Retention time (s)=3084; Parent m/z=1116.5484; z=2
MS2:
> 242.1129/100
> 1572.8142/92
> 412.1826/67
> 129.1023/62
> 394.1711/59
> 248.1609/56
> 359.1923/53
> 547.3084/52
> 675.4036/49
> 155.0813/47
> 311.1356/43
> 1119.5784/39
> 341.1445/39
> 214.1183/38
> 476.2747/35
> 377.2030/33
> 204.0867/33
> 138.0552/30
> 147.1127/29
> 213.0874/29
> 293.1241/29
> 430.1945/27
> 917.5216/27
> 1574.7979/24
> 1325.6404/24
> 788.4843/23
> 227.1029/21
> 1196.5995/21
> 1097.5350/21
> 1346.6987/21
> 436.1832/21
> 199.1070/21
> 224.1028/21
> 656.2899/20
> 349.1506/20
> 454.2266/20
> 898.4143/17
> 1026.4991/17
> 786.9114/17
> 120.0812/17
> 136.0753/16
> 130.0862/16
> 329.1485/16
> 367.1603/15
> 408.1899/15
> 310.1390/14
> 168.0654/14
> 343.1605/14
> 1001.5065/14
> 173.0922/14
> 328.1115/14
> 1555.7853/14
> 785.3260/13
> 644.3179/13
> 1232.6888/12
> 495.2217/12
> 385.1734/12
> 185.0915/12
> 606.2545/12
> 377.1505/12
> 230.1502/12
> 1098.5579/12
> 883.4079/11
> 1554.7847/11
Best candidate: (ac)-STPGSSTPENLSDELKAVETK
Est. probability: 0.99
Modified residues: acetylation on the N-terminus
Calculated mass: 2231.0805 Da
Error: +0.8 ppm
Matched intensity: 57%
Backbone bonds with an ion: 14 of 20
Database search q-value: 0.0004
Protein: Mitochondrial carnitine:acyl carnitine carrier, putative (NFIA_059990, A1DPC2)
Protein positions: 2-22
Neutral mass: 2231.082 Da
Residues whose order the peaks leave open: S1-T2, P3-G4, S5-T7, P8-E9, S12-D13
Fragment assignments: 129.1023 -> y1-18; 130.0862 -> y1-17; 147.1127 -> y1; 213.0874 -> b2-18; 224.1028 -> int(PGS-18); 230.1502 -> y2-18; 242.1129 -> int(PGS); 248.1609 -> y2; 310.1390 -> b3-18; 329.1485 -> int(PGSS); 341.1445 -> int(PEN); 343.1605 -> int(TPGS); 359.1923 -> y3-18; 367.1603 -> b4-18; 377.2030 -> y3; 385.1734 -> b4; 430.1945 -> int(NLSD); 454.2266 -> int(PENL); 476.2747 -> y4; 547.3084 -> y5; 656.2899 -> int(PENLSD); 675.4036 -> y6; 786.9114 -> y14^2; 788.4843 -> y7; 917.5216 -> y8; 1001.5065 -> y19^2; 1119.5784 -> y10; 1232.6888 -> y11; 1346.6987 -> y12; 1554.7847 -> y14-18; 1555.7853 -> y14-17; 1572.8142 -> y14

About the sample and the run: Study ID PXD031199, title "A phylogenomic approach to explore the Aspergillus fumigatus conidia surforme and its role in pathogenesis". The protease here was trypsin. The instrument used was Q Exactive HF.